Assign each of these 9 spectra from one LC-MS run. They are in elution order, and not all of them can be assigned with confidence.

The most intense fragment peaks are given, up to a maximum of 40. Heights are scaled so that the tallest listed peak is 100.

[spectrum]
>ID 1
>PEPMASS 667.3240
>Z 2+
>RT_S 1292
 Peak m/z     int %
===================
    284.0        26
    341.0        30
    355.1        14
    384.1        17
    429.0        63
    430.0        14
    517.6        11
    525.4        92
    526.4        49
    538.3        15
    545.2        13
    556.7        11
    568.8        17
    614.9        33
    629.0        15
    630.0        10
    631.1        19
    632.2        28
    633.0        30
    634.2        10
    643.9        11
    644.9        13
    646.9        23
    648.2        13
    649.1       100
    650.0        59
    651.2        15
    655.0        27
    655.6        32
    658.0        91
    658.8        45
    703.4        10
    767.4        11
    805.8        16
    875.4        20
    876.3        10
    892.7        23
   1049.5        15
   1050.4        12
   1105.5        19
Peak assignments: 545.2 y6+, 632.2 y7+, 658.0 precursor-H2O++, 703.4 y8+, 875.4 y10+, 876.3 y10+ isotope, 1105.5 y12+
Matches: {"INTEGDASAAAGQK with an M+1 precursor": "likely"}
Neutral mass: 1332.633 Da (M+1 peak)

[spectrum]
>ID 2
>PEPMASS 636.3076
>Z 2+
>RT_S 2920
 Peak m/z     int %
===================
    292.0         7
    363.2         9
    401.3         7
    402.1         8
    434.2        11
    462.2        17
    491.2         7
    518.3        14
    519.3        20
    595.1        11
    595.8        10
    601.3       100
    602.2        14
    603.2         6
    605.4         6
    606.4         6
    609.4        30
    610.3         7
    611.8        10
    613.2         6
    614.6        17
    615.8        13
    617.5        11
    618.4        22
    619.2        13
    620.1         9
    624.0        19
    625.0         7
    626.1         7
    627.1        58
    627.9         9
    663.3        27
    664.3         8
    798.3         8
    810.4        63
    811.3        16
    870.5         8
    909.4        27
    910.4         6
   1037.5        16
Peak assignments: 292.0 b3+, 363.2 b4+, 402.1 y3-H2O+, 434.2 a5+, 462.2 b5+, 491.2 y4+, 519.3 y10++, 606.4 y5+, 609.4 b6+, 610.3 b6+ isotope, 627.1 precursor-H2O++, 663.3 y6+, 664.3 y6+ isotope, 810.4 y7+, 811.3 y7+ isotope, 909.4 y8+, 910.4 y8+ isotope, 1037.5 y10+
Matches: {"YAGAVFGDAC[Carbamidomethyl]LK": "confident"}
Calculated monoisotopic mass: 1270.6016 Da | Error: -0.8 ppm | Neutral mass: 1270.601 Da

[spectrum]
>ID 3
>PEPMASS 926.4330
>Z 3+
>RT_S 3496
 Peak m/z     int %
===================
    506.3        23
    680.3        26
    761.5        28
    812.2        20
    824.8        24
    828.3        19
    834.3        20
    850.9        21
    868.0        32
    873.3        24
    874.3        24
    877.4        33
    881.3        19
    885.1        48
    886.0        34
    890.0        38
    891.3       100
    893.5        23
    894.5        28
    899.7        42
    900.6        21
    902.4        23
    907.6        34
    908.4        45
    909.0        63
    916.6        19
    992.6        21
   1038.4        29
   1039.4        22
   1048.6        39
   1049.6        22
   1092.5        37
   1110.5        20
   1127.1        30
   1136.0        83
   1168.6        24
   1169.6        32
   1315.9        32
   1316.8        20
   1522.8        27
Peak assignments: 506.3 y4+, 680.3 y6+, 761.5 y14++, 824.8 b16-H2O++, 834.3 b16++, 1048.6 b20++, 1136.0 b22++
Matches: {"RAEPDDPTGADEPDLSGC[Carbamidomethyl]VLSSPYVK with an M+2 precursor": "unlikely"}
Neutral mass: 2776.277 Da (M+2 peak)

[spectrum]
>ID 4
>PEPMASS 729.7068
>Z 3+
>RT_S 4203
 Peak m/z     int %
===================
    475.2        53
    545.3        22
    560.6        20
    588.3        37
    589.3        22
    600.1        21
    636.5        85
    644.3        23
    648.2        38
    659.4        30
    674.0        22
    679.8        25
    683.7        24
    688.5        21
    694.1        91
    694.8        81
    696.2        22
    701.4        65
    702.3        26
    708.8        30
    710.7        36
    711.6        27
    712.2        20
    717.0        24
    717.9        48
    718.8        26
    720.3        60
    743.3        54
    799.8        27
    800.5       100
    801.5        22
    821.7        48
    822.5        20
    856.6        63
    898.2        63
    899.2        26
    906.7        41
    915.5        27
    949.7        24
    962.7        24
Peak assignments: 475.2 y4+, 545.3 b5+, 588.3 y5+, 636.5 y11++, 644.3 b11++, 659.4 b6+, 694.1 b12++, 701.4 y6+, 702.3 y6+ isotope, 743.3 b13++, 799.8 b14++, 800.5 y7+, 801.5 y7+ isotope, 821.7 y14++, 856.6 b15++, 906.7 y16++, 915.5 b8+
Matches: {"INFGLNQQPDC[Carbamidomethyl]VVILNADR with an M+1 precursor": "confident"}
Calculated monoisotopic mass: 2185.0950 Da | Neutral mass: 2186.099 Da (M+1 peak)

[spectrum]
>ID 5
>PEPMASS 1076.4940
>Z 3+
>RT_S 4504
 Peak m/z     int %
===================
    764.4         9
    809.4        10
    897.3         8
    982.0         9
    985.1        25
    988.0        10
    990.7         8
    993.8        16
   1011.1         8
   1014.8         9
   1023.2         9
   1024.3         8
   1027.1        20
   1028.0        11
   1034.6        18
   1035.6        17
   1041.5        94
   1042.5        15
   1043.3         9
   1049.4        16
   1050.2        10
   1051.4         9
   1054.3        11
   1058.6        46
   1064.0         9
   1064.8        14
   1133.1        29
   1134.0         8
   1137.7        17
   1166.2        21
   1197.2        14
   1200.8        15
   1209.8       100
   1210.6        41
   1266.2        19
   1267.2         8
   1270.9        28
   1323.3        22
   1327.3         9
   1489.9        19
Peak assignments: 764.4 y7+, 809.4 b7+, 985.1 y21++, 993.8 y31+++, 1054.3 b10+, 1058.6 y22++, 1137.7 y24++, 1166.2 y25++, 1209.8 y26++, 1266.2 y27++, 1323.3 y28++, 1489.9 y31++
Matches: {"TFSDMNISGTGFGSGSGLSGIGADMDSFASKPK with an M+1 precursor": "probable"}
Calculated monoisotopic mass: 3225.4594 Da | Neutral mass: 3226.460 Da (M+1 peak)

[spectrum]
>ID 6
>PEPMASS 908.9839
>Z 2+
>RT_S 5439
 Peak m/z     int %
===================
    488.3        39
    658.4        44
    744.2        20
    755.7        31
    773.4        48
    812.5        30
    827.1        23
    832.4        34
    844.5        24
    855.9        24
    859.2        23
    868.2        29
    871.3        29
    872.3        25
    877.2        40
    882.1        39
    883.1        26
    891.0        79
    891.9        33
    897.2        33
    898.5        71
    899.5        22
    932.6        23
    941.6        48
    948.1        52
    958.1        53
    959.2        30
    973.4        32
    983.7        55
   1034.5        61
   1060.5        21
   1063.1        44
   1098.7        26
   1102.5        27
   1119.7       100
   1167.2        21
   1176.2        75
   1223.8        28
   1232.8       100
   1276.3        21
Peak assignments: 744.2 y13++, 1060.5 y9+
Matches: {"ESLIALEEDLVQLTDK with an M+1 precursor": "possible"}
Neutral mass: 1815.953 Da (M+1 peak)

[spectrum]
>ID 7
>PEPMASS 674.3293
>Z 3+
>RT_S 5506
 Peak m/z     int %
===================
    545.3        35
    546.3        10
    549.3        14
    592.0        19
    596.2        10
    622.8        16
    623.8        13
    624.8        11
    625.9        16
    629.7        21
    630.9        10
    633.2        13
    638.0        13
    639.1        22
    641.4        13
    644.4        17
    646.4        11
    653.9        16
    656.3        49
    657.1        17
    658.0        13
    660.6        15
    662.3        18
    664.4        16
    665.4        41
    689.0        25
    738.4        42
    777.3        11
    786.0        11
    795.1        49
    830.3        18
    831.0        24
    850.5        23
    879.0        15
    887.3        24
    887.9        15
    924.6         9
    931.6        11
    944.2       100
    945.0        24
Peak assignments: 545.3 y5+, 546.3 y5+ isotope, 644.4 y6+, 689.0 b14++, 738.4 b15++, 795.1 b16++, 931.6 y9+, 944.2 b19++
Matches: {"DLGGTSTTQEVTDAVIANLD with an M+1 precursor": "possible"}
Neutral mass: 2019.966 Da (M+1 peak)

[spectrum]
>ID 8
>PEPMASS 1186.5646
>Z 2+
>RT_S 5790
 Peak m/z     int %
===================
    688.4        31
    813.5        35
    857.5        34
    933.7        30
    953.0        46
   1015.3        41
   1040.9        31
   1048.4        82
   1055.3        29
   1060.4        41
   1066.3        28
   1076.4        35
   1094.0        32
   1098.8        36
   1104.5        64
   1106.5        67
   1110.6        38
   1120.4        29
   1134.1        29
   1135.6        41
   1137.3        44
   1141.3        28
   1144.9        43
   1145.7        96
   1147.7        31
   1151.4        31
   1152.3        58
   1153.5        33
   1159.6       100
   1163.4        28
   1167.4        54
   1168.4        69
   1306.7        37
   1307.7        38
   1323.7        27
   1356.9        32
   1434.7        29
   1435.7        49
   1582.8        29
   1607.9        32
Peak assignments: 688.4 y6+, 1048.4 b10-NH3+, 1106.5 y10+, 1120.4 y21-H2O++ or y21-NH3++, 1306.7 y12+, 1307.7 y12+ isotope, 1434.7 y14+
Matches: {"NALDFNDFGATVM[Oxidation]DGVTELLGR with an M+1 precursor": "possible", "NALDFN[Deamidated]DFGATVM[Oxidation]DGVTELLGR": "unlikely"}
Neutral mass: 2371.115 Da (M+1 peak)

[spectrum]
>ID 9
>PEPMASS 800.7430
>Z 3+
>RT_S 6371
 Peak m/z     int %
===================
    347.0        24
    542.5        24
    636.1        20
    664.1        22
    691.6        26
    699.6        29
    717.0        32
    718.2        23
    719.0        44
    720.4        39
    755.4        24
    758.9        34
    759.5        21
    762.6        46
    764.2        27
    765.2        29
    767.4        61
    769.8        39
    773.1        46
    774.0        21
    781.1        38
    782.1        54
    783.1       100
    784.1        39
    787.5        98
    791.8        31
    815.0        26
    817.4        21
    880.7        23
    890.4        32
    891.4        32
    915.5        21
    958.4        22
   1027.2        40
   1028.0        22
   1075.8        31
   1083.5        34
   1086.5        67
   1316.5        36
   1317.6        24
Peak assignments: 347.0 y3+, 542.5 y11++, 691.6 y14++, 759.5 y7+, 765.2 b6-H2O+ or y15++, 783.1 b6+, 784.1 b6+ isotope, 890.4 y17++, 915.5 y9+, 1027.2 b19++, 1083.5 y11+, 1086.5 y20++ or b9-H2O+, 1316.5 b11+, 1317.6 b11+ isotope
Matches: {"DIYDIYSFSVIPAVGELVAGDR with an M+1 precursor": "probable"}
Calculated monoisotopic mass: 2398.2056 Da | Neutral mass: 2399.207 Da (M+1 peak)

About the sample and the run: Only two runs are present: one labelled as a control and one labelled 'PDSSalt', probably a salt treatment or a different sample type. Digestion of the proteins employed trypsin. Method used for fragmentation: CID. Fragment masses are of low resolution, good to about 0.5 m/z.